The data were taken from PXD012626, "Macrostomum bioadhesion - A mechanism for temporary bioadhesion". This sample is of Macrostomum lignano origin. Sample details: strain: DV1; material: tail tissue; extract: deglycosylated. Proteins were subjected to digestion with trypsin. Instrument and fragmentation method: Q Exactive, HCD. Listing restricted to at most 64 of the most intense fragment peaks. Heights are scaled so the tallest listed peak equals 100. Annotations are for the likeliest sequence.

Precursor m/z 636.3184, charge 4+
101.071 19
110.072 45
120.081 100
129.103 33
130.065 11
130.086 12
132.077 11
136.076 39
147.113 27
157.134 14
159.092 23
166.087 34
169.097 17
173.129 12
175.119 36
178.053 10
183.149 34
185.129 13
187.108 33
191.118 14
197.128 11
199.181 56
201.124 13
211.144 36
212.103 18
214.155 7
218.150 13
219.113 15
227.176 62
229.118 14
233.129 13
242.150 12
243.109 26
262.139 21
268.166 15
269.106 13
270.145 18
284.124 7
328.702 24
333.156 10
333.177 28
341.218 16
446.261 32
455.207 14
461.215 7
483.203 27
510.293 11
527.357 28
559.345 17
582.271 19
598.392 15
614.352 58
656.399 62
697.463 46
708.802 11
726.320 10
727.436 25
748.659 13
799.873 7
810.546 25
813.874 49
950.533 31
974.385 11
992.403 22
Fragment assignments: 110.07 H immonium, 129.10 y1-H2O, 130.09 y1-NH3, 136.08 Y immonium, 147.11 y1, 187.11 a2, 262.14 y2, 328.70 y6²⁺, 333.18 y3, 446.26 y4, 455.21 a4, 483.20 b4, 510.29 PIIAD internal, 559.35 y5, 582.27 b5, 656.40 y6, 708.80 b13²⁺, 726.32 b7, 813.87 b15²⁺
Candidates:
- DVMHVSGATDC(cam)SRPLPYPIIADK, almost certain, 99%
Mods: carbamidomethylation on C11
Error: +3.5 ppm
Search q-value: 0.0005
Measured neutral mass: 2541.244 Da
Order not shown by the fragments: D1-H4, S6-G7, A8-R13, P14-L15, P16-Y17